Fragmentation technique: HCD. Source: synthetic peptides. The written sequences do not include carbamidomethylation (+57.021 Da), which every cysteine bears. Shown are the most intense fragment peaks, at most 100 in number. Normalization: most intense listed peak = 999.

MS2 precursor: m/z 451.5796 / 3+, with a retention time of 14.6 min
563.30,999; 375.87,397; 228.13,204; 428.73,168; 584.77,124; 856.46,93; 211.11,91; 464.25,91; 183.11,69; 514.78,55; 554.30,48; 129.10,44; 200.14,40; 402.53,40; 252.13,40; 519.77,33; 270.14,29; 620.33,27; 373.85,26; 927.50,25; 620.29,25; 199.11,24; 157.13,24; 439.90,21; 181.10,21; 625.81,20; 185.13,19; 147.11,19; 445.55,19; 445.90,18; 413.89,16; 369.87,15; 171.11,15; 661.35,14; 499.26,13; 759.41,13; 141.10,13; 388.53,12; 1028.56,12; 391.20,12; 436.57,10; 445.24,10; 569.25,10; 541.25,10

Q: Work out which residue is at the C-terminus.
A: Lysine (K).

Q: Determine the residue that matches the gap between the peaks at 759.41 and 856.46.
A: gap=97.05; residue=proline (P); residue mass=97.05

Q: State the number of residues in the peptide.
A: It contains 13 residues.

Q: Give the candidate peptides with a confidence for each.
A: LNPTAPPSRQGSK (prob. 99%)

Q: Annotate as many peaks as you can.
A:
y1 147.11
y7 759.41
y8 856.46
y8++ 428.73
y9 927.50
y9++ 464.25
y10++ 514.78
y11++ 563.30
y11+++ 375.87
y12++ 620.33
y12+++ 413.89
b2 228.13
y1-H2O 129.10
y11-H2O++ 554.30
b2-NH3 211.11
a2 200.14
precursor-NH3+++ 445.90
internal PT-CO 171.11
internal PT-H2O 181.10
internal PT 199.11
internal PTA-H2O 252.13
internal PTA 270.14